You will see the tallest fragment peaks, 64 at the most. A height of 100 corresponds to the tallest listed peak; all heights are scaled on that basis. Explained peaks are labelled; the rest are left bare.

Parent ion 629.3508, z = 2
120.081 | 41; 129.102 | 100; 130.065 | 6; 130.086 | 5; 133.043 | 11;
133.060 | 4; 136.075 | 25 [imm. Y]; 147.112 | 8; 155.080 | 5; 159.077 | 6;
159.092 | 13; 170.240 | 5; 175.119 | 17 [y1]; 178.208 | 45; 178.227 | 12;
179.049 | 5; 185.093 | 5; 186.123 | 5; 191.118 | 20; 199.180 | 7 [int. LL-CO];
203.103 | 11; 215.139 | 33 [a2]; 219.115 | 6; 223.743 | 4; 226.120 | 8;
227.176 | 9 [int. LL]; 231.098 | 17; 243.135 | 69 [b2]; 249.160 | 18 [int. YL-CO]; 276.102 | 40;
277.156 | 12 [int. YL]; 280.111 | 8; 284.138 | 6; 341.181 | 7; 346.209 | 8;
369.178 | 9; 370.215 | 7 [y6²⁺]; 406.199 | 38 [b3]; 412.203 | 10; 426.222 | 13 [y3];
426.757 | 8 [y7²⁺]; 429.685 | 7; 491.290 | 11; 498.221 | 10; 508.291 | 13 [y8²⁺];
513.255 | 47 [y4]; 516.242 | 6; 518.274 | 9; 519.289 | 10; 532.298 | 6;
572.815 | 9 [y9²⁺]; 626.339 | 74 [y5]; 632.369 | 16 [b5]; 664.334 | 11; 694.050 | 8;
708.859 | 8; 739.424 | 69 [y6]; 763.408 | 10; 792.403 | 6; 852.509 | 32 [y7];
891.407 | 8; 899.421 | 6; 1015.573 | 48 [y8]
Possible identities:
- LEYLLLSHNR (confidence 99%)
Mods: none
Formula: C57H92N16O16
Mass error: -0.5 ppm
Matched intensity: 51%
Backbone bonds with an ion: 8 of 9
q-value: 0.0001

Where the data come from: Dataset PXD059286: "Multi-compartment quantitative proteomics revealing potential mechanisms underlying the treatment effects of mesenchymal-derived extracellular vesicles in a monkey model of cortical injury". The sample under study is from Macaca mulatta. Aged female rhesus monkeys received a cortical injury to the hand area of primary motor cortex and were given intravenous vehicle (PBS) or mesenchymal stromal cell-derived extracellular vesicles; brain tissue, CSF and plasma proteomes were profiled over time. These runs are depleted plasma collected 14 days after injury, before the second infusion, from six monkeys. Conditions of this sample: material: depleted plasma; health: cortical injury of primary motor cortex; time: 14 days after injury (before second infusion). Cleavage enzyme: trypsin. Instrument = Orbitrap Fusion Lumos; fragmentation = HCD.